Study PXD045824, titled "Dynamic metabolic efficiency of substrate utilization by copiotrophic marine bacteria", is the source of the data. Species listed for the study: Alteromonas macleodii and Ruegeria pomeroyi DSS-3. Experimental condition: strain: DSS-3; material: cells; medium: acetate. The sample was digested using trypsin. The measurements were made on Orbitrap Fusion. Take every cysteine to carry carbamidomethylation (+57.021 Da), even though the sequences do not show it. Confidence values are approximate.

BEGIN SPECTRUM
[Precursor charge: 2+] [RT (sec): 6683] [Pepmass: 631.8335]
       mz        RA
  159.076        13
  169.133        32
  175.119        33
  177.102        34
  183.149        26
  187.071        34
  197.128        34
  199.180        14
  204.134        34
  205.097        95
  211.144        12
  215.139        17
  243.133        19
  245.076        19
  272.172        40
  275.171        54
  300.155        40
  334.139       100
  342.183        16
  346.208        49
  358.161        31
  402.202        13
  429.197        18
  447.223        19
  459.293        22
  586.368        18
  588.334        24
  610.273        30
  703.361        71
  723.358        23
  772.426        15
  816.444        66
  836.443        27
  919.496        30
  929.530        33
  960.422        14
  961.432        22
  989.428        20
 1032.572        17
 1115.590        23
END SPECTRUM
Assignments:
mz,ion
159.076,int. GE-28
177.102,a2
187.071,int. GE
204.134,y2
205.097,b2
215.139,int. EL-28
243.133,int. EL
245.076,int. DE
275.171,y3
300.155,int. GEL
334.139,b3
346.208,y4
358.161,int. LDE
429.197,int. DELA
447.223,b4
459.293,y5
588.334,y6
703.361,y7
816.444,y8
929.530,y9
1115.590,y11
Proposed sequence: FGELLDELAAGK
Confidence: 99%
Modifications: none | Elemental formula: C57H91N13O19 | Theoretical neutral mass: 1261.6554 Da | Explained intensity: 65% | Bonds covered: 10 of 11 | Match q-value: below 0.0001 | Protein's organism: Ruegeria pomeroyi | Precursor neutral mass: 1261.652 Da | Residues whose order the peaks leave open: G11-K12